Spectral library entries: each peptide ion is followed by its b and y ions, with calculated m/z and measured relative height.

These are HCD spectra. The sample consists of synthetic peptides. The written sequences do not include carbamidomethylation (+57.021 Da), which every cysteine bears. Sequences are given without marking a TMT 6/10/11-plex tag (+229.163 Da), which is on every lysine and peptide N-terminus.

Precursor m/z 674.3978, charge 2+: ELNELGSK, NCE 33
359.2128/1000 <b(1)>
376.2757/320 <y(1)>
463.3078/190 <y(2)>
472.2969/420 <b(2)>
520.3292/670 <y(3)>
586.3398/270 <b(3)>
633.4133/480 <y(4)>
715.3824/490 <b(4)>
762.4559/150 <y(5)>
828.4664/230 <b(5)>
876.4988/220 <y(6)>
885.4879/90 <b(6)>
972.5200/80 <b(7)>
989.5829/240 <y(7)>

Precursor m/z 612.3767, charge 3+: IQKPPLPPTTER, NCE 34
175.1190/250 <y(1)>
302.1585/10 <y(5)(2+)>
343.2543/110 <b(1)>
350.6848/90 <y(6)(2+)>
405.2092/10 <y(3)>
414.7890/600 <b(3)(2+)>
463.3154/100 <b(4)(2+)>
471.3128/80 <b(2)>
504.2797/60 <y(9)(2+)>
511.8418/20 <b(5)(2+)>
568.3838/1000 <b(6)(2+)>
603.3097/80 <y(5)>
616.9102/40 <b(7)(2+)>
682.9086/90 <y(10)(2+)>
700.3624/540 <y(6)>
715.9604/40 <b(9)(2+)>
746.9379/140 <y(11)(2+)>
766.4843/20 <b(10)(2+)>
813.4465/20 <y(7)>
828.5707/70 <b(3)>
831.0056/100 <b(11)(2+)>
910.4993/100 <y(8)>
1007.5520/310 <y(9)>
1135.7604/50 <b(6)>

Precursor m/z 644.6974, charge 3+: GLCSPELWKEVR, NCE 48
175.1190/1000 <y(1)>
274.1874/860 <y(2)>
287.1917/780 <b(1)>
400.2757/660 <b(2)>
403.2299/80 <y(3)>
530.3292/30 <y(6)(2+)>
560.3064/530 <b(3)>
643.3770/40 <y(8)(2+)>
647.3384/490 <b(4)>
760.4879/30 <y(4)>
873.4338/270 <b(6)>
946.5671/50 <y(5)>
986.5178/70 <b(7)>
1059.6512/30 <y(6)>
1285.7466/40 <y(8)>
1372.7786/30 <y(9)>

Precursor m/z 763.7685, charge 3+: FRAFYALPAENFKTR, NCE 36
175.1190/627 <y(1)>
276.1666/102 <y(2)>
377.2386/85 <b(1)>
390.7501/85 <y(4)(2+)>
447.7716/712 <y(5)(2+)>
457.7579/271 <b(5)(2+)>
493.2765/763 <b(6)(2+)>
533.3397/169 <b(2)>
549.8185/729 <b(7)(2+)>
596.3378/1000 <y(8)(2+)>
598.3449/271 <b(8)(2+)>
633.4245/68 <y(3)>
633.8635/186 <b(9)(2+)>
652.8798/220 <y(9)(2+)>
698.3848/237 <b(10)(2+)>
755.4062/119 <b(11)(2+)>
878.9828/102 <y(13)(2+)>
894.5359/169 <y(5)>
914.5086/102 <b(5)>
985.5457/424 <b(6)>
1007.5694/85 <b(13)(2+)>
1023.5784/85 <y(6)>
1058.0933/542 <b(14)(2+)>
1094.6156/153 <y(7)>
1098.6298/356 <b(7)>
1191.6683/813 <y(8)>

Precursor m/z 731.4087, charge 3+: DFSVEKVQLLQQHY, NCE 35
182.0812/20 <y(1)>
319.1401/1000 <y(2)>
345.1971/250 <b(1)>
447.1987/40 <y(3)>
492.2656/70 <b(2)>
575.2573/20 <y(4)>
579.2976/110 <b(3)>
582.8369/340 <b(6)(2+)>
632.3711/270 <b(7)(2+)>
678.3660/70 <b(4)>
688.3413/30 <y(5)>
696.4004/730 <b(8)(2+)>
752.9424/510 <b(9)(2+)>
807.4086/60 <b(5)>
809.4844/290 <b(10)(2+)>
873.5137/210 <b(11)(2+)>
937.5430/90 <b(12)(2+)>